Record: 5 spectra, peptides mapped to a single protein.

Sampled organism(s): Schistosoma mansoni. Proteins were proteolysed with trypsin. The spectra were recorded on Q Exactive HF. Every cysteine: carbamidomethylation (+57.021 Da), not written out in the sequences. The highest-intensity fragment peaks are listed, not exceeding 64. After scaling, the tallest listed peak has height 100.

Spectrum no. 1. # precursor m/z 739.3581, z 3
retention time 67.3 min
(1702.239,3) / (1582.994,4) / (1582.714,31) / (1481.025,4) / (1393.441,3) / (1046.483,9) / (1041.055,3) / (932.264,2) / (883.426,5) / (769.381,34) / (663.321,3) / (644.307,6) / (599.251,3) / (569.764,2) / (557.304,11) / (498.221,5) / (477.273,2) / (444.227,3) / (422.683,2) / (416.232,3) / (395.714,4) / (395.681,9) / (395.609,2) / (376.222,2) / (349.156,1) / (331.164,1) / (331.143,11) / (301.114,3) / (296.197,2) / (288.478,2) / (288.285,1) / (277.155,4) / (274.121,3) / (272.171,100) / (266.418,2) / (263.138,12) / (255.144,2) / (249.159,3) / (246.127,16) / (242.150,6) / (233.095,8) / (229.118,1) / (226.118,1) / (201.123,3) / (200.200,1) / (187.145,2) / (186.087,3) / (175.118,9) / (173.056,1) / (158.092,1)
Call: CIGIAEIDGQIYNPDGIDPR (0.99)
Assigned peaks: y1-NH3 at 158.09; int(DG) at 173.06; y1 at 175.12; int(GQ) at 186.09; int(ID-CO) at 201.12; int(ID) at 229.12; int(QI) at 242.15; a2 at 246.13; int(IY-CO) at 249.16; y2-NH3 at 255.14; y2 at 272.17; b2 at 274.12; int(IY) at 277.16; int(DGQ) at 301.11; b3 at 331.14; a4 at 416.23; b4 at 444.23; int(PDGID) at 498.22; y5 at 557.30; b6 at 644.31; y7 at 769.38; y8 at 883.43; y9 at 1046.48

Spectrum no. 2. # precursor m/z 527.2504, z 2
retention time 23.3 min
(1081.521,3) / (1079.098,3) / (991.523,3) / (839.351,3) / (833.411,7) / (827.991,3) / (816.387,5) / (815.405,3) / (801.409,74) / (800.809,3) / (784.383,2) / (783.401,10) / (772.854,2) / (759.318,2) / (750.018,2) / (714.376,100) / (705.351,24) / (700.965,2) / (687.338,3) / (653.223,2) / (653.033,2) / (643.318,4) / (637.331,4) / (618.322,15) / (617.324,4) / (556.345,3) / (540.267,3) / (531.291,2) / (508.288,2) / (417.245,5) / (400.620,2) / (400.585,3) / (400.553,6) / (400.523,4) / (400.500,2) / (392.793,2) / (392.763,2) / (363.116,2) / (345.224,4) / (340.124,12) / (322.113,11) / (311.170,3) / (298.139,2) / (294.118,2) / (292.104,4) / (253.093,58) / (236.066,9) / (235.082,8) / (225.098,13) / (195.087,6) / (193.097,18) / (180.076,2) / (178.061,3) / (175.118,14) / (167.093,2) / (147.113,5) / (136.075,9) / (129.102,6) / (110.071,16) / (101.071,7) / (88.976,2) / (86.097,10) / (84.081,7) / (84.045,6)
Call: DHSPAELER (0.99)
Assigned peaks: immonium E-H2O at 84.05; immonium L/I at 86.10; immonium H at 110.07; y1 at 175.12; a2 at 225.10; b2-H2O at 235.08; b2 at 253.09; int(PAE) at 298.14; b3-H2O at 322.11; b3 at 340.12; y3 at 417.25; int(PAELE) at 540.27; y5 at 617.32; y6 at 714.38; y7-H2O at 783.40; y7-NH3 at 784.38; y7 at 801.41
Likely interfering peptide: GYQSSGEGIR/2 at m/z 527.25, with y3 at 345.22; y5 at 531.29; y6 at 618.32; y7 at 705.35; y8 at 833.41

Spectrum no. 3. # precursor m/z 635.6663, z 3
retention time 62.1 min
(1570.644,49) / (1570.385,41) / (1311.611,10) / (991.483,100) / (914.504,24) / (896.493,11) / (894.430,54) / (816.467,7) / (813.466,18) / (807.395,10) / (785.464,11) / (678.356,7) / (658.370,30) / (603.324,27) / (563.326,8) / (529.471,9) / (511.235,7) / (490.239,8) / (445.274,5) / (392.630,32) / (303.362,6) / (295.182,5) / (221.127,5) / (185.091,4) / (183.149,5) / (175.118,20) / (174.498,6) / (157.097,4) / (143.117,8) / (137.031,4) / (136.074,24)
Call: FADRIPITPSEDFQLR (0.99)
Assigned peaks: int(PS-CO) at 157.10; y1 at 175.12; int(PS) at 185.09; b4 at 490.24; y4 at 563.33; b5 at 603.32; y5 at 678.36; a7 at 785.46; y6 at 807.40; b7 at 813.47; y7 at 894.43; b8-H2O at 896.49; b8 at 914.50; y8 at 991.48

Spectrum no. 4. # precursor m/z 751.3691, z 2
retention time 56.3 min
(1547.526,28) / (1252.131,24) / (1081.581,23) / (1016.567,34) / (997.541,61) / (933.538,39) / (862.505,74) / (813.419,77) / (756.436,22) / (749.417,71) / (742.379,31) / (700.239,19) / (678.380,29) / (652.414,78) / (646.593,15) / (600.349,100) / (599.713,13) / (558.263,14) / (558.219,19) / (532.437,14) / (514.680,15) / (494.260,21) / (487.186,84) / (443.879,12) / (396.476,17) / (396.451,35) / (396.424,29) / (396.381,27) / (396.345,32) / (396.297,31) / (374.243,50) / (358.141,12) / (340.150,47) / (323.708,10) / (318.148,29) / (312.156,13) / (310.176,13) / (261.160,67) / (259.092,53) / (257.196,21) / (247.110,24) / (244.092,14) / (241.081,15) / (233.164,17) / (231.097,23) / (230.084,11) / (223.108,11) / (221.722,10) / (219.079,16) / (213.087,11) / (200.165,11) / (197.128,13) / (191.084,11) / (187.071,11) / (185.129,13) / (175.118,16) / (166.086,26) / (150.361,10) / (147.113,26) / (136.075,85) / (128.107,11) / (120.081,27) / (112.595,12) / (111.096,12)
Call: EEVM(+15.99)ALAALM(+15.99)TYK (0.99)
Assigned peaks: immonium Y at 136.08; y1 at 147.11; a2 at 231.10; b2-H2O at 241.08; b2 at 259.09; y2 at 310.18; int(VM(+15.99)A) at 318.15; b3-H2O at 340.15; b4-H2O at 487.19; y4-CH4SO at 494.26; b5-H2O at 558.22; y4 at 558.26; y6-CH4SO at 678.38; y6 at 742.38; y7-CH4SO at 749.42; y7 at 813.42; y8-CH4SO at 862.51; y9-CH4SO at 933.54; y9 at 997.54

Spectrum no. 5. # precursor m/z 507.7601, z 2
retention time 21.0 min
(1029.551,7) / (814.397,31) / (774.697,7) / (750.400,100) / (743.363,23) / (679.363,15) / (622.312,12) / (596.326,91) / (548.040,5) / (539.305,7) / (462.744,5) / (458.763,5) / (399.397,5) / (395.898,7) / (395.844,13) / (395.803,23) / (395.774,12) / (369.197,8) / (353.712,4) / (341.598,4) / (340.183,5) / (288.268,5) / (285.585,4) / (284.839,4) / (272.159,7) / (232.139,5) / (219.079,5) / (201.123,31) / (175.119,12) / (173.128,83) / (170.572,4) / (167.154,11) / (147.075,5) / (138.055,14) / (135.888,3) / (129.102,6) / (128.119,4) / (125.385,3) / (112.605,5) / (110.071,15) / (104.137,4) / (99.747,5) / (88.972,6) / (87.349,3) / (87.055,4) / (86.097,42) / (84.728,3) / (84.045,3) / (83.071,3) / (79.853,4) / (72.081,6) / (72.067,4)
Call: SIAM(+15.99)GGIHGR (0.99)
Assigned peaks: immonium L/I at 86.10; immonium H at 110.07; a2 at 173.13; y1 at 175.12; b2 at 201.12; int(AM(+15.99)) at 219.08; y2 at 232.14; b3 at 272.16; y3 at 369.20; y5 at 539.31; y6 at 596.33; y7-CH4SO at 679.36; y7 at 743.36; y8-CH4SO at 750.40; y8 at 814.40

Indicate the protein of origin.
Glutamate dehydrogenase (G4LYZ1).

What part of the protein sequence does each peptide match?
EEVMALAALMTYK (134-146), DHSPAELER (167-175), SIAMGGIHGR (234-243), CIGIAEIDGQIYNPDGIDPR (302-321), FADRIPITPSEDFQLR (454-469).

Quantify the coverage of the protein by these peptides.
The peptides include 68 of the 473 residues of the protein (14%).